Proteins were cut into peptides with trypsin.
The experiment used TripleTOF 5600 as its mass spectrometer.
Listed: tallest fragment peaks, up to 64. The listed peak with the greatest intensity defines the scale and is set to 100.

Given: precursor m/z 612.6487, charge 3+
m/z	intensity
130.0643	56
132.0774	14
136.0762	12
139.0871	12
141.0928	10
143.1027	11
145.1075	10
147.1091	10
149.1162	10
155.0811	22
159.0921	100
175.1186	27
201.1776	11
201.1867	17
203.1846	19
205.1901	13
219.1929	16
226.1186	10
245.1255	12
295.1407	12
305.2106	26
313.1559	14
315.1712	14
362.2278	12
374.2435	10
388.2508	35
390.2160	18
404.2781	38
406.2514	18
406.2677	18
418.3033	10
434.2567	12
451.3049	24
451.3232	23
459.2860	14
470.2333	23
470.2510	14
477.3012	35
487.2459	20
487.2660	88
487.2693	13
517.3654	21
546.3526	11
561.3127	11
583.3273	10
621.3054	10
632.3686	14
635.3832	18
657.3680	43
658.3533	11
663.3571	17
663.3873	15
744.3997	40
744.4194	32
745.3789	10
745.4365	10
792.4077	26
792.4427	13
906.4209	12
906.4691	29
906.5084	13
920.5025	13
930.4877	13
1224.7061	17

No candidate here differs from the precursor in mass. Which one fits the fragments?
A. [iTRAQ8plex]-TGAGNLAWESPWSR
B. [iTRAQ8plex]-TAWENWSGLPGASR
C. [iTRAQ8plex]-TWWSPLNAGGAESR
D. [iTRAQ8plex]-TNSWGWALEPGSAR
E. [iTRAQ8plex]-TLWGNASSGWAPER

B, that is, [iTRAQ8plex]-TAWENWSGLPGASR.

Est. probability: 0.99
Fragment annotation: internal PG = 155.0811; immonium W = 159.0921; y1 = 175.1186; internal PGA = 226.1186; y2-NH3 = 245.1255; y4 = 390.2160; b1 = 406.2677; b2-H2O = 459.2860; y5-NH3 = 470.2333; b2 = 477.3012; y5 = 487.2660; y6-NH3 = 583.3273; a3 = 635.3832; y7 = 657.3680; b3 = 663.3873; y8 = 744.3997; b4 = 792.4077; b5 = 906.4691; y9 = 930.4877